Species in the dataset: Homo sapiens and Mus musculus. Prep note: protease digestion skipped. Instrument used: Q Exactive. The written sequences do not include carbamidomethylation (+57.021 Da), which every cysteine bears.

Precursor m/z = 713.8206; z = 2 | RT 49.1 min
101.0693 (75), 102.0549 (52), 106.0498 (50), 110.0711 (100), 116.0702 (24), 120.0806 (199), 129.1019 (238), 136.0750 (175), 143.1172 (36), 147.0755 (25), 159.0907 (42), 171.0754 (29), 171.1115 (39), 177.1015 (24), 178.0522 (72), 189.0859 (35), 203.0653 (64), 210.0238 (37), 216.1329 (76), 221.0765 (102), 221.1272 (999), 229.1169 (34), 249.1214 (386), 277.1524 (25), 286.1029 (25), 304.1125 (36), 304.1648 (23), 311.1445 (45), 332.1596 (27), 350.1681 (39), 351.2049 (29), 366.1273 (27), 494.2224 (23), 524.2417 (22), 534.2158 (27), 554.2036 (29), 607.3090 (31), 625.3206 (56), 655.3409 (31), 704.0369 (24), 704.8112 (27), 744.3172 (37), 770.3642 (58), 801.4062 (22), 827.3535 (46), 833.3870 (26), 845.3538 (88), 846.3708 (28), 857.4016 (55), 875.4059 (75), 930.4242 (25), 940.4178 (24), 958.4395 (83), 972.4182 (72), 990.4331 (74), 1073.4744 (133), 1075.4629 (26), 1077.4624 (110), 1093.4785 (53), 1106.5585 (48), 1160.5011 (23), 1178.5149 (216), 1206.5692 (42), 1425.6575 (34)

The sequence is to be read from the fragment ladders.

Precursor m/z 713.8206, charge 2+, neutral mass 1425.627 Da.

Beginning at water plus a proton (19.018), read the y ions from the C-terminus:
y1 106.0498: +87.0320 = S
y2 221.0765: +115.0267 = D
y(n) 625.3206: +404.2441 = a stretch of undetermined residues
y(n) 875.4059: +250.0853 = a gap that fits S + Y (order open)
y(n) 990.4331: +115.0272 = D
y(n) 1077.4624: +87.0293 = S
y(n) 1178.5149: +101.0525 = T
From the last y ion to the whole peptide (MH+): 248.12 = a gap that fits F + T (order open)

From a start of one proton (1.007), the b ions read from the N-terminal end:
b2 249.1214: +248.1141 = a gap that fits F + T (order open)
b3 350.1681: +101.0467 = T
b(n) 930.4242: +580.2561 = a stretch of undetermined residues
b(n) 1093.4785: +163.0543 = Y
b(n) 1206.5692: +113.0907 = L/I
Going from the last b ion to the whole peptide (MH+ minus water): 202.05 = a gap that fits D + S (order open)

Given the precursor mass, the b ion at 930.4242 and the y ion at 625.3206 break bonds that are 128.10 apart: K

Reading, N- to C-terminus: <248.1141>TSD<250.0853>KYLDS (unresolved stretches are given as masses). I and L are not distinguished.

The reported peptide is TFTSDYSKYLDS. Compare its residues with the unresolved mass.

- TF: calculated 248.116, observed 248.1141
- YS: calculated 250.095, observed 250.0853
The peptide's calculated mass is 1425.630 Da.

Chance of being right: 99%
Fragment ions:
106.0498 → y1
221.0765 → y2
625.3206 → y5
875.4059 → y7
990.4331 → y8
1077.4624 → y9
1178.5149 → y10
249.1214 → b2
350.1681 → b3
930.4242 → b8
1093.4785 → b9
1206.5692 → b10
203.0653 → y2-H2O
607.3090 → y5-H2O
857.4016 → y7-H2O
972.4182 → y8-H2O
1160.5011 → y10-H2O
332.1596 → b3-H2O
534.2158 → b5-H2O
1075.4629 → b9-H2O
221.1272 → a2
704.8112 → precursor-H2O++
171.0754 → internal TS-H2O
189.0859 → internal TS
216.1329 → internal SK
229.1169 → internal LD
277.1524 → internal YL
286.1029 → internal TSD-H2O
304.1125 → internal TSD
366.1273 → internal SDY
494.2224 → internal DYSK
120.0806 → F immonium
136.0750 → Y immonium